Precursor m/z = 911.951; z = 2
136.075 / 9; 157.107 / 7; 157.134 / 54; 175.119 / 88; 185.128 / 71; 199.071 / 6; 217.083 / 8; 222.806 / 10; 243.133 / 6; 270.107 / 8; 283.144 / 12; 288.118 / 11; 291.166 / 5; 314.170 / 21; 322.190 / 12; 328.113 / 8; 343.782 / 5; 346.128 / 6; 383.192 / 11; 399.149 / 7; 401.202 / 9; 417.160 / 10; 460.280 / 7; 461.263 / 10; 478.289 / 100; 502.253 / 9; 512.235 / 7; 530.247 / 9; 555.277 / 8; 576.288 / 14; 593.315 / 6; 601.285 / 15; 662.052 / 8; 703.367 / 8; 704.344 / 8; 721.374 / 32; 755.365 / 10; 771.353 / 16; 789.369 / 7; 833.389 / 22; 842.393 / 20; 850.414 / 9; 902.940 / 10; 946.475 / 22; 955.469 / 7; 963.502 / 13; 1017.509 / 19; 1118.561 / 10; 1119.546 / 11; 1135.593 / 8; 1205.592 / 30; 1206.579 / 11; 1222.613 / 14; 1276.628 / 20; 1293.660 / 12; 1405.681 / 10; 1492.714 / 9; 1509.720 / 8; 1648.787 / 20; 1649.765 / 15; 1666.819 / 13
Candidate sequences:
- ALESEASTAIEQDFRR (prob. 99%)
Mods: none; Monoisotopic mass: 1821.8857 Da; Backbone bonds with an ion: 13 of 15; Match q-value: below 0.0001; Source protein: Uncharacterized protein (LtaPh_1612200, A0A640KCQ4); Protein positions: 1644-1659; Neutral mass: 1821.887 Da
Assignments: 157.11 is y1-H2O; 157.13 is a2; 175.12 is y1; 185.13 is b2; 199.07 is int(ES-H2O); 217.08 is int(ES); 243.13 is int(LE); 270.11 is int(SEA-H2O); 288.12 is int(SEA); 314.17 is b3; 383.19 is b4-H2O; 401.20 is b4; 417.16 is int(ESEA); 460.28 is y3-H2O; 461.26 is y3-NH3; 478.29 is y3; 502.25 is a5; 512.24 is b5-H2O; 530.25 is b5; 576.29 is y4-NH3; 593.32 is y4; 601.29 is b6; 703.37 is y5-H2O; 704.34 is y5-NH3; 721.37 is y5; 755.37 is y13++; 771.35 is b8-H2O; 789.37 is b8; 833.39 is y6-NH3; 842.39 is b9-H2O; 850.41 is y6; 902.94 is precursor-H2O++; 946.48 is y7-NH3; 955.47 is b10-H2O; 963.50 is y7; 1017.51 is y8-NH3; 1118.56 is y9-NH3; 1135.59 is y9; 1205.59 is y10-NH3; 1222.61 is y10; 1276.63 is y11-NH3; 1293.66 is y11; 1405.68 is y12-NH3; 1492.71 is y13-NH3; 1509.72 is y13; 1648.79 is b15

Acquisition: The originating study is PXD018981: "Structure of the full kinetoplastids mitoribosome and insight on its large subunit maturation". The study's record names Leishmania tarentolae and Trypanosoma cruzi cruzi. Proteins were proteolysed with trypsin. MS instrument: Q Exactive | fragmentation: HCD.